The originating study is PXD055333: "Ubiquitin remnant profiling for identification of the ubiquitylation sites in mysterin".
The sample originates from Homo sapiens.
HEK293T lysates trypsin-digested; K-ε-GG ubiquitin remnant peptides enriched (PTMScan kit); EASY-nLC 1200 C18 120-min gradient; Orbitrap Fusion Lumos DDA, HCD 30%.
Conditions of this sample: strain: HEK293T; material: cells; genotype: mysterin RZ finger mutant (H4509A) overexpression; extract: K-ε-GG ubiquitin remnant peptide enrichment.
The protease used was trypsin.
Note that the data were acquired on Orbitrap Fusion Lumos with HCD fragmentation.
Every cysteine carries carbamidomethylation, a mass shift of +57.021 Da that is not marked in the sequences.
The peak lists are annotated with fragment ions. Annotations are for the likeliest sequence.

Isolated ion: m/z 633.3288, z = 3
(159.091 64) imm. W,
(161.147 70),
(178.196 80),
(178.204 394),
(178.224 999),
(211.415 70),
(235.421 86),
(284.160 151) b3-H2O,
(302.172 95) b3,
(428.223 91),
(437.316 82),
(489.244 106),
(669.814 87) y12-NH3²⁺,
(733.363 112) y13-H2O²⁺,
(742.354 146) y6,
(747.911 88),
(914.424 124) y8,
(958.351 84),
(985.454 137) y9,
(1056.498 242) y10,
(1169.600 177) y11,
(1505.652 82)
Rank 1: TSLIQWLAAATGNHCVR
P(correct): 90%
Mods: only the fixed ones
Chemical formula: C82H132N26O24S
Monoisotopic mass: 1896.9629 Da
Precursor mass error: +0.9 ppm
Intensity explained: 37%
Observed mass: 1896.965 Da
Residues the ladder does not order: T1-L3, I4-W6, A10-T11, G12-R17